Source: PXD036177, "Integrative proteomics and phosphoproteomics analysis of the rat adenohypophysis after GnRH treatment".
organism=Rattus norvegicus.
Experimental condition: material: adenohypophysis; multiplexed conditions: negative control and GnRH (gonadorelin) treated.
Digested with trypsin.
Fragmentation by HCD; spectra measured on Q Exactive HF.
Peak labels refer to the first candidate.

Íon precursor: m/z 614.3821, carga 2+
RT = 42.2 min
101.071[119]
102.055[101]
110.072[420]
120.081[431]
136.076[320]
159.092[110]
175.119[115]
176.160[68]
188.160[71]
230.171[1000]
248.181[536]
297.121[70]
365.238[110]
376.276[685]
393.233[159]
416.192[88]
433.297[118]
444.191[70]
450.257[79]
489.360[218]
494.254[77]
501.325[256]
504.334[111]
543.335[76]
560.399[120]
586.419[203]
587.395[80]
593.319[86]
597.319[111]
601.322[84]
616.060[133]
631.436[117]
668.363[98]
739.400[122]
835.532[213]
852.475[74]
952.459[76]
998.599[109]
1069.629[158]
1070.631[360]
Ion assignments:
ion	m/z
y1 +K[+229.1629]	376.276
y2 +L	489.360
y3 +A	560.399
y4 +A	631.436
y6 +GF	835.532
b1 +[+229.1629]-Y	393.233
b2 +G	450.257
b3 +F	597.319
b4 +A	668.363
b5 +A	739.400
b6 +L	852.475
a1	365.238
immonium F	120.081
immonium Y	136.076
cleaved tag	230.171
Potential peptides:
- [+229.1629]-YGFAALK[+229.1629], probability 0.99
PTMs: a TMT 6/10/11-plex tag on the N-terminus and a TMT 6/10/11-plex tag on K7; Calculated monoisotopic mass: 1226.7429 Da; Matched intensity: 51%; Cleavages seen: 6 of 6; From protein: LARGE xylosyl- and glucuronyltransferase 1 (Large1, A0A0G2K618); Observed mass: 1226.750 Da; Order not shown by the fragments: none